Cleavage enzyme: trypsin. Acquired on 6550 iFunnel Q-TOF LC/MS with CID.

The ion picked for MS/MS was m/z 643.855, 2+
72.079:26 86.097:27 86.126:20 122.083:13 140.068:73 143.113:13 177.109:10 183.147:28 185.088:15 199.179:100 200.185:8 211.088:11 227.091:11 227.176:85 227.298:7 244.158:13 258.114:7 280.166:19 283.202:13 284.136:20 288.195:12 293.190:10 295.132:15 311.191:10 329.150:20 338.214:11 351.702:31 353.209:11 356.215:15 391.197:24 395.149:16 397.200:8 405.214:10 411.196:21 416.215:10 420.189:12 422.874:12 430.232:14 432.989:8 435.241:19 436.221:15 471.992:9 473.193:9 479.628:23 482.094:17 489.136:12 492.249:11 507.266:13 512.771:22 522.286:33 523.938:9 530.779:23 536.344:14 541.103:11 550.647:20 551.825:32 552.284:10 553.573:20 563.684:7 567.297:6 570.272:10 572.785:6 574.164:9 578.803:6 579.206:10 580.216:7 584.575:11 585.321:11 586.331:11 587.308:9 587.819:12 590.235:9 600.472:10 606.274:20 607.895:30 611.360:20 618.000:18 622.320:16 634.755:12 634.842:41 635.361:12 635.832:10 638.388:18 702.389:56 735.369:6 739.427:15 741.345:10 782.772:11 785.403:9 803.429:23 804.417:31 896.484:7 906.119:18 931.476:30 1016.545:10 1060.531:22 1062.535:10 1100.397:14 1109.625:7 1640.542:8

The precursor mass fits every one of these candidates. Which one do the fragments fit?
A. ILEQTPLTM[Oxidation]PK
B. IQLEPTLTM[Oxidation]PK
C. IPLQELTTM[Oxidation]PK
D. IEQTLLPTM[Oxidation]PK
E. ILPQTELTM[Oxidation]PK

A fits best.

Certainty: firm, 99%
Ions assigned: L/I immonium = 86.10; a(2) = 199.18; b(2) = 227.18; b(3)-H2O = 338.21; y(6)^2+ = 351.70; b(3) = 356.22; y(3) = 391.20; y(4) = 492.25; y(9)^2+ = 530.78; y(10)-NH3^2+ = 578.80; b(5) = 585.32; y(10)^2+ = 587.31; parent-H2O^2+ = 634.84; y(6)-CH4SO = 638.39; y(6) = 702.39; y(7)-CH4SO = 739.43; y(7) = 803.43; y(8) = 931.48; y(9) = 1060.53